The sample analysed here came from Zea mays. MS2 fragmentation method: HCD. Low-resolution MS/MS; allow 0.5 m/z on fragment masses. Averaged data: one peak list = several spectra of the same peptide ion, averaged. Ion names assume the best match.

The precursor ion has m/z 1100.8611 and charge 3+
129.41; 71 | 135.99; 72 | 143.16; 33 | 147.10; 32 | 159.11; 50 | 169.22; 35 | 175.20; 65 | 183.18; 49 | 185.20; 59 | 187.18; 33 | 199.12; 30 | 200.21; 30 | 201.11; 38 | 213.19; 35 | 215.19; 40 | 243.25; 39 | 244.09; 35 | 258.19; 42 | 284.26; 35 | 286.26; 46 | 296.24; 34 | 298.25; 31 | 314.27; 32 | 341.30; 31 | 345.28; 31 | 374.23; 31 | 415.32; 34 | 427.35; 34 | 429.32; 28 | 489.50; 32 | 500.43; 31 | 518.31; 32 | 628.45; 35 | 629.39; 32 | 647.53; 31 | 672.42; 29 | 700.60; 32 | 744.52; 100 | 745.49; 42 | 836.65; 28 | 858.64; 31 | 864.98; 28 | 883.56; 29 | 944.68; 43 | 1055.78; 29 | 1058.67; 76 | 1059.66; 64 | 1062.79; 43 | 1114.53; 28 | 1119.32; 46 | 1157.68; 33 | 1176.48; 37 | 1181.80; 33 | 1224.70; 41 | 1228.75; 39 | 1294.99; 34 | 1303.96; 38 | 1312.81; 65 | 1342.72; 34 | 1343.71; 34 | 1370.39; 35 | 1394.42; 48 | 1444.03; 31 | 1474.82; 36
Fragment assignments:
y1: 175.20
y4: 518.31
y5: 647.53
y6: 744.52
y7++: 429.32
y8: 944.68
y9: 1058.67
y10: 1157.68
y11: 1228.75
y12++: 672.42
y13: 1474.82
y21++: 1176.48
y24++: 1312.81
y25++: 1370.39
y26++: 1444.03
b3: 286.26
b4: 415.32
a3: 258.19
y6 M+1: 745.49
y9 M+1: 1059.66
Candidate: DGIEFDGTDLIGNTQHLMN(+0.98)AVNSLPELTER (confidence 90%)
Mods: deamidation on N19; Calculated mass: 3299.5616 Da; Share of listed intensity explained: 36%; Backbone bonds with an ion: 16 of 29; Stretches of unproven order: D1-I3, G7-D9, L10-L17, L27-E29